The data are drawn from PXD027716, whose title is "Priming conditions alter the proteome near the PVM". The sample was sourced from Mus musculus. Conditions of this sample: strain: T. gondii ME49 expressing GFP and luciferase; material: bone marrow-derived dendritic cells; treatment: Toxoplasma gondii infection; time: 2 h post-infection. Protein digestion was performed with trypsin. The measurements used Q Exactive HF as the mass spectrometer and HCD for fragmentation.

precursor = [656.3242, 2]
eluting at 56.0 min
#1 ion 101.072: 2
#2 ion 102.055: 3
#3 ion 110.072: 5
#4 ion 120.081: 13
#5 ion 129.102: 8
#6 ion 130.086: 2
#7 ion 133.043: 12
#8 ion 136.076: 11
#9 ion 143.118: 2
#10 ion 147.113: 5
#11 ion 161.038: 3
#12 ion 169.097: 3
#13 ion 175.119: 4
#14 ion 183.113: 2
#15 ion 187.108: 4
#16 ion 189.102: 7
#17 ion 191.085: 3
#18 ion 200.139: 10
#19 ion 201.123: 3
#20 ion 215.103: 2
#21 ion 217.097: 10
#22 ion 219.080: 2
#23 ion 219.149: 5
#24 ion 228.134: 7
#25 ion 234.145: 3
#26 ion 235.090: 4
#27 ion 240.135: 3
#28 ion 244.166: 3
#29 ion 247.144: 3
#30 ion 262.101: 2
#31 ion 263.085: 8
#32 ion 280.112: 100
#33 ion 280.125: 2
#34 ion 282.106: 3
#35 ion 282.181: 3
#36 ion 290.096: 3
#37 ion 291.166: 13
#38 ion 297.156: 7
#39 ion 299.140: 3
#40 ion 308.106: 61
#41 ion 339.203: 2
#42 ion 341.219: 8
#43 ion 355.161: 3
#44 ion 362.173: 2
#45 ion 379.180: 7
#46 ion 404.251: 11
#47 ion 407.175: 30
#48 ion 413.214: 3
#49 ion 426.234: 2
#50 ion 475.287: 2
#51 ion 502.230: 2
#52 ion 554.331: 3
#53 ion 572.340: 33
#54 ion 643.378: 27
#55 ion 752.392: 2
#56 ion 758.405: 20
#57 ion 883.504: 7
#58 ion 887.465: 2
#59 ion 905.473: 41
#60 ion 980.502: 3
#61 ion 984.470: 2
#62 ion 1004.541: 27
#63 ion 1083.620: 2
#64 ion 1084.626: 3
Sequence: C[+57.0215]FVFDAPALGSK
Estimated confidence: firm
Molecular formula: C60H90N14O17S
Calculated mass: 1310.6329 Da
Explained intensity: 76%
Cleavages seen: 10 of 11
Protein match: Guanylate-binding protein 5 (Gbp5, Q8CFB4)
Neutral mass: 1310.634 Da
Interpreted peaks:
280.112  a(2)+
308.106  b(2)+
905.473  y(9)+
572.340  y(6)+
407.175  b(3)+
1004.541  y(10)+
643.378  y(7)+
758.405  y(8)+
120.081  imm. F
291.166  y(3)+
133.043  a(1)+
404.251  y(4)+
129.102  y(1)-H2O+
379.180  a(3)+
219.149  FV-CO internal
147.113  y(1)+
169.097  AP internal
554.331  y(6)-H2O+
247.144  FV internal
355.161  DAPA internal
290.096  b(2)-H2O+
282.181  PAL internal
240.135  APA internal
234.145  y(2)+
362.173  VFD internal
130.086  y(1)-NH3+
339.203  PALG internal
426.234  PALGS internal
887.465  y(9)-H2O+
475.287  y(5)+